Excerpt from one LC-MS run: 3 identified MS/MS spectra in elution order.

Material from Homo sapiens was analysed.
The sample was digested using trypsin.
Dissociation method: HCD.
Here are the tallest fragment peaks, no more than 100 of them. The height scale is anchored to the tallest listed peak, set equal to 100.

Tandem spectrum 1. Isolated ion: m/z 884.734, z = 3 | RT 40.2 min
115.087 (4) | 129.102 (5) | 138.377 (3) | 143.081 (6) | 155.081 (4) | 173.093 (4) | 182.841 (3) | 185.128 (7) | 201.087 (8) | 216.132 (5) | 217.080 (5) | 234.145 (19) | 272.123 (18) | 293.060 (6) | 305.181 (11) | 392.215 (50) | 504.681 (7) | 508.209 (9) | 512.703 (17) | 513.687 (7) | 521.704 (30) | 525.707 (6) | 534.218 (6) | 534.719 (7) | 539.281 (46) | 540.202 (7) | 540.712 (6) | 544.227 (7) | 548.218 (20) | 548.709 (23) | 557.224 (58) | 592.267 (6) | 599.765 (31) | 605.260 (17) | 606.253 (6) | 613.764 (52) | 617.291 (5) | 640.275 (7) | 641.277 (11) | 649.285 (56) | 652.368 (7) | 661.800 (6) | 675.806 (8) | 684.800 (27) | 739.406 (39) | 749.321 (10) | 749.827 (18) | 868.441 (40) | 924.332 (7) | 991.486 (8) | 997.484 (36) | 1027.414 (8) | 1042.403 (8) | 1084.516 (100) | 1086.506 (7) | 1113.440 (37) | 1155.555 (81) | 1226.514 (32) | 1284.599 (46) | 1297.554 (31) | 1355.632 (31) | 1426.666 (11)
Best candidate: AGANM(+15.99)ENHNSALAAEASEESLFSASK (confidence 99%)
Explained intensity: 82% | Measured neutral mass: 2651.180 Da
Labelled peaks: 234.145 y2, 305.181 y3, 392.215 y4, 539.281 y5, 652.368 y6, 739.406 y7, 868.441 y8, 997.484 y9, 1084.516 y10, 1155.555 y11, 1284.599 y12, 1355.632 y13, 1426.666 y14, 1042.403 b10, 521.704 b10^2, 1113.440 b11, 557.224 b11^2, 1226.514 b12, 613.764 b12^2, 1297.554 b13, 649.285 b13^2, 684.800 b14^2, 749.321 b15^2, 129.102 y1-H2O, 216.132 y2-H2O, 512.703 b10-H2O^2, 548.218 b11-H2O^2, 548.709 b11-NH3^2, 640.275 b13-H2O^2, 115.087 AA-CO internal, 143.081 AA internal, 173.093 AE-CO internal, 185.128 AL internal, 201.087 AE internal, 217.080 SE internal, 272.123 AAE internal

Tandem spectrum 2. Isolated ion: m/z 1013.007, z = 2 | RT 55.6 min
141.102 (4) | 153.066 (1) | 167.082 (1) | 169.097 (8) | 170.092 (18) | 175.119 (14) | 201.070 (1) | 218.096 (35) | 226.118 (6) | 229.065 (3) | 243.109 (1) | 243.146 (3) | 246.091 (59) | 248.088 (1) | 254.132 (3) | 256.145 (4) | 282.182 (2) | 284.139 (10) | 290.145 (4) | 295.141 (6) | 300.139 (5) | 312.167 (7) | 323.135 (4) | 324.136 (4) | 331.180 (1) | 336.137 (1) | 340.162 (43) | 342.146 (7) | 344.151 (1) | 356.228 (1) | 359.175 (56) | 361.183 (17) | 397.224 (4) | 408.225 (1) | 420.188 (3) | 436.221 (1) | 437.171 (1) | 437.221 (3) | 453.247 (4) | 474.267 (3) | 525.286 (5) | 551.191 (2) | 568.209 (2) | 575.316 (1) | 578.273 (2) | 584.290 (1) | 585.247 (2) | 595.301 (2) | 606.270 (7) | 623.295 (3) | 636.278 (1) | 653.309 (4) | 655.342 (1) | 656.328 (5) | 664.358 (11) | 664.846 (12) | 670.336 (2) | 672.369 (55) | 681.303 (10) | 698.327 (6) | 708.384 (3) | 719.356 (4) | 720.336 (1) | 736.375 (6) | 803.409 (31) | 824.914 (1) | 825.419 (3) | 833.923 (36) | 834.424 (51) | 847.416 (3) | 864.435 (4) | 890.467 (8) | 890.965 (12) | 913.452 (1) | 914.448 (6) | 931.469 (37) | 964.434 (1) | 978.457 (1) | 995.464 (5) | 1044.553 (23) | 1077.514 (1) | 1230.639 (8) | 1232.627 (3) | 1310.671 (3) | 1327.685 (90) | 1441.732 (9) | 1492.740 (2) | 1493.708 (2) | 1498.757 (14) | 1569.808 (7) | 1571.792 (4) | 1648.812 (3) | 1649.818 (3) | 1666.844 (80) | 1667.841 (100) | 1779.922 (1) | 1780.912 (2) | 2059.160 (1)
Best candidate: NMLPAGNPWLQMPTIADR (confidence 99%)
Explained intensity: 83% | Measured neutral mass: 2023.999 Da
Labelled peaks: 175.119 y1, 290.145 y2, 361.183 y3, 474.267 y4, 575.316 y5, 672.369 y6, 803.409 y7, 931.469 y8, 1044.553 y9, 1230.639 y10, 1327.685 y11, 1441.732 y12, 1498.757 y13, 1666.844 y15, 833.923 y15^2, 1779.922 y16, 890.467 y16^2, 246.091 b2, 359.175 b3, 584.290 b6, 698.327 b7, 655.342 y6-NH3, 913.452 y8-H2O, 914.448 y8-NH3, 1649.818 y15-NH3, 824.914 y15-H2O^2, 229.065 b2-NH3, 342.146 b3-NH3, 681.303 b7-NH3, 964.434 b9-NH3, 1077.514 b10-NH3, 218.096 a2, 331.180 a3, 670.336 a7, 141.102 PA-CO internal, 169.097 PA internal, 226.118 PAG internal, 243.109 AGN internal, 256.145 PW-CO internal, 282.182 LPA internal, 284.139 PW internal, 340.162 PAGN internal, 397.224 PWL internal, 525.286 PWLQ internal, 623.295 PAGNPW internal, 834.424 y15^2 M+1, 890.965 y16^2 M+1, 1667.841 y15 M+1, 1780.912 y16 M+1

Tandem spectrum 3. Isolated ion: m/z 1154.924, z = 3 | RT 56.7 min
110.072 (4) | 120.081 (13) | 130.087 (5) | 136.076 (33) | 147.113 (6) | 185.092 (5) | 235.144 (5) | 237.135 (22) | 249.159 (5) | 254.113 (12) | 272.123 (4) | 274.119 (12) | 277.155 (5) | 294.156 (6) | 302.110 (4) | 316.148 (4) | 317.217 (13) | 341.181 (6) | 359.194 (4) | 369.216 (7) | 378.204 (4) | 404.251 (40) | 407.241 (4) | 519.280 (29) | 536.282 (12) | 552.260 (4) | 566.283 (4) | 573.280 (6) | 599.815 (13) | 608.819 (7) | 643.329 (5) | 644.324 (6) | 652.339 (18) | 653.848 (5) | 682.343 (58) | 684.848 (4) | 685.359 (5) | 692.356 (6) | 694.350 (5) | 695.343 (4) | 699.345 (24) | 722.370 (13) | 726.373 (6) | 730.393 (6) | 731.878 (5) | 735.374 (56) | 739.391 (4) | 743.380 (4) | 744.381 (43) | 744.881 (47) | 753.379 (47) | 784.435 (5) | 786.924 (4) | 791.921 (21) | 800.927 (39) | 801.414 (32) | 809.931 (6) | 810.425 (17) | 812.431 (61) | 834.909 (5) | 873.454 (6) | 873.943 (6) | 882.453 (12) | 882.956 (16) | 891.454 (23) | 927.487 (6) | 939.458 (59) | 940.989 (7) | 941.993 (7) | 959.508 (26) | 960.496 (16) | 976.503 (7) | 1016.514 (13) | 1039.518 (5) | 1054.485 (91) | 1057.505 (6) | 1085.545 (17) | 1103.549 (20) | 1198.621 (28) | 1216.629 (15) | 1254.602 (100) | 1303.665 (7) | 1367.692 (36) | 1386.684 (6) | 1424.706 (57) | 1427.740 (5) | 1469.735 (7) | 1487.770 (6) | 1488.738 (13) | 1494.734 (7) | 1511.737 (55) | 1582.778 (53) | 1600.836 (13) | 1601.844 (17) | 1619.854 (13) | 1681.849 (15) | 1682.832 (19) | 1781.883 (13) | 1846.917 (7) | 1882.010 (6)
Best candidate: VHGIEYIFGSISTTLYVASGITVDWAYDSGIK (confidence 99%)
Explained intensity: 79% | Measured neutral mass: 3461.750 Da
Labelled peaks: 147.113 y1, 317.217 y3, 404.251 y4, 519.280 y5, 682.343 y6, 753.379 y7, 939.458 y8, 1054.485 y9, 1254.602 y11, 1367.692 y12, 1424.706 y13, 1511.737 y14, 1582.778 y15, 1681.849 y16, 237.135 b2, 294.156 b3, 407.241 b4, 536.282 b5, 699.345 b6, 812.431 b7, 959.508 b8, 1016.514 b9, 1103.549 b10, 1216.629 b11, 608.819 b11^2, 1303.665 b12, 652.339 b12^2, 809.931 b15^2, 891.454 b16^2, 940.989 b17^2, 976.503 b18^2, 130.087 y1-NH3, 735.374 y7-H2O, 1494.734 y14-NH3, 1085.545 b10-H2O, 1198.621 b11-H2O, 599.815 b11-H2O^2, 643.329 b12-H2O^2, 1487.770 b14-H2O, 744.381 b14-H2O^2, 1600.836 b15-H2O, 800.927 b15-H2O^2, 882.453 b16-H2O^2, 784.435 a7, 249.159 YI-CO internal, 277.155 YI internal, 316.148 TVD internal, 359.194 SGIT internal, 378.204 TLY internal, 110.072 immonium H, 120.081 immonium F, 136.076 immonium Y, 744.881 b14-H2O^2 M+1, 882.956 b16-H2O^2 M+1, 1601.844 b15-H2O M+1